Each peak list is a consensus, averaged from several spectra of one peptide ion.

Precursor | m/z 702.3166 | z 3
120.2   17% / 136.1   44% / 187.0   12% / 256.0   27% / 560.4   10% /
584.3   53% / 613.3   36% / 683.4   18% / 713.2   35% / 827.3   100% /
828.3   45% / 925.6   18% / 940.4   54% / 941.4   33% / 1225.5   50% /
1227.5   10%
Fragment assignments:
584.3  y5+
713.2  y6+
827.3  y7+
940.4  y8+
1225.5  y11+
613.3  y11++
925.6  y16++
683.4  y18+++
256.0  b3+
136.1  immonium Y
828.3  y7+ iso1
941.4  y8+ iso1
Best hit: GPTDSYQMN(deam)GIINETHNGR (more likely than not, 70%); or GPTDSYQMNGIIN(deam)ETHNGR (less likely, 20%)
Too few site-determining ions to place the modification firmly.

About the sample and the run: Origin (species): Zea mays. Frag. method: HCD. Fragments were measured at unit resolution, so match them within 0.5 m/z.